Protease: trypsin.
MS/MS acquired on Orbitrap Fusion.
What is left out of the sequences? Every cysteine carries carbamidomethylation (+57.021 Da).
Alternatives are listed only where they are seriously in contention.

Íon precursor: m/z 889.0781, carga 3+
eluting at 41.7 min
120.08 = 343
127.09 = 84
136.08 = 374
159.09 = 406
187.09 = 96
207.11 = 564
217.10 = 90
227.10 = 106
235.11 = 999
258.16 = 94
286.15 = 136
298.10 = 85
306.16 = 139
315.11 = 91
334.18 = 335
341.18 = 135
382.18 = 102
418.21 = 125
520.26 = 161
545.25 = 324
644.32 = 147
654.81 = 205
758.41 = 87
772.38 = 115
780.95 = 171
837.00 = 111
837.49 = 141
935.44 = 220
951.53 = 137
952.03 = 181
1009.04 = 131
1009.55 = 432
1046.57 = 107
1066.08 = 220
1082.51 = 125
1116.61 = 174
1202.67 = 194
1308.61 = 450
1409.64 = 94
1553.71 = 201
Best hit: YAVWFGGSMLGSTPEFYQVCHTK, probability 99%
Mods: only the fixed ones
Elemental formula: C123H173N29O34S2
Monoisotopic mass: 2664.2141 Da
Precursor mass error: -0.6 ppm
Explained intensity: 66%
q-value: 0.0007
Observed mass: 2664.212 Da
Stretches of unproven order: Y1-A2, F5-L10, G11-S12, P14-E15, C20-K23
Fragment assignments: 120.08 imm(F), 136.08 imm(Y), 159.09 imm(W), 207.11 a2, 217.10 b2-H2O, 227.10 int. PE, 235.11 b2, 258.16 int. VW-CO, 286.15 int. VW, 298.10 int. CH, 334.18 b3, 520.26 b4, 545.25 y4, 644.32 y5, 654.81 y10++, 772.38 y6, 935.44 y7, 1082.51 y8, 1308.61 y10, 1409.64 y11, 1553.71 y13